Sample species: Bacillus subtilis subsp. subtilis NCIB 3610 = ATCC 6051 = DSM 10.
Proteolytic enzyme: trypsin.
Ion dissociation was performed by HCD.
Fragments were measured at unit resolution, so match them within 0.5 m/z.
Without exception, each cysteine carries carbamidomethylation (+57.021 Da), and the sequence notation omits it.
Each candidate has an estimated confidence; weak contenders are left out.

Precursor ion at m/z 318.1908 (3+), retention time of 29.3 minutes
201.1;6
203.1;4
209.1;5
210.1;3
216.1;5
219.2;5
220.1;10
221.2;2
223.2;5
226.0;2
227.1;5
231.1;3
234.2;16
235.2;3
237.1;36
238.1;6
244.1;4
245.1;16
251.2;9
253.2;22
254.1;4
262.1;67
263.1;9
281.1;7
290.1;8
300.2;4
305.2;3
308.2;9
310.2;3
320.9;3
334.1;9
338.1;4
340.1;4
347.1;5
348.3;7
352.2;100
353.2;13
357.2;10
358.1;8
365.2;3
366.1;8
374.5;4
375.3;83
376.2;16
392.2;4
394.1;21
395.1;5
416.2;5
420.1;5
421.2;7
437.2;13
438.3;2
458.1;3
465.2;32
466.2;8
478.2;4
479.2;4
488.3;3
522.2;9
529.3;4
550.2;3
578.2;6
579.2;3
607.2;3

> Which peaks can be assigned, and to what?
y2 +SR: 262.1
y3 +L: 375.3
y4 +L: 488.3
b2 +VH: 237.1
b3 +D: 352.2
b4 +L: 465.2
b5 +L: 578.2
b5^2: 290.1
b3-H2O: 334.1
y2-NH3 or y4^2: 245.1
b3+i: 353.2
y3+i: 376.2
b4+i: 466.2

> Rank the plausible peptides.
VHDLLLSR
Estimated confidence: 0.99

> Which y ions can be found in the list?
y2, y3 and y4.

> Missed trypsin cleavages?
No missed cleavages.

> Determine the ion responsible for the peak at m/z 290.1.
The identity of the m/z 290.1 peak is b5^2: the first 5 residues (VHDLL), charge 2+.